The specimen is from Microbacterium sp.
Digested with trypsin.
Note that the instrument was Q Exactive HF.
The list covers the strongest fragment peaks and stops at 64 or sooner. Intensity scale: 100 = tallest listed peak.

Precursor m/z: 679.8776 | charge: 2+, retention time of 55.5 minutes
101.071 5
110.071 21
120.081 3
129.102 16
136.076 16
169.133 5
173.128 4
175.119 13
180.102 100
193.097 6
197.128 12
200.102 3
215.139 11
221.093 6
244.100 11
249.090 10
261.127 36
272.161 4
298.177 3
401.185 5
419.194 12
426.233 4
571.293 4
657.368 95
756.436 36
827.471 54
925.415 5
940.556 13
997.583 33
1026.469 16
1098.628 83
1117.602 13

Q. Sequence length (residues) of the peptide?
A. 13 residues long.

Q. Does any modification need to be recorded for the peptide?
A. The answer is yes: oxidation on M2.

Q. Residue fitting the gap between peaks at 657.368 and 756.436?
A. Observed 99.068, residue mass 99.068, matched to valine (V).

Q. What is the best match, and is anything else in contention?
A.
- IM[Oxidation]TGLAVPTNIGR (secure)

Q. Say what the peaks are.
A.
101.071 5 unassigned
110.071 21 unassigned
120.081 3 unassigned
129.102 16 unassigned
136.076 16 unassigned
169.133 5 unassigned
173.128 4 unassigned
175.119 13 y1
180.102 100 unassigned
193.097 6 unassigned
197.128 12 b2-CH4SO
200.102 3 unassigned
215.139 11 unassigned
221.093 6 unassigned
244.100 11 unassigned
249.090 10 M[Oxidation]T internal
261.127 36 b2
272.161 4 TGL internal
298.177 3 b3-CH4SO
401.185 5 b4-H2O
419.194 12 b4
426.233 4 PTNI internal
571.293 4 unassigned
657.368 95 y6
756.436 36 y7
827.471 54 y8
925.415 5 unassigned
940.556 13 y9
997.583 33 y10
1026.469 16 unassigned
1098.628 83 y11
1117.602 13 unassigned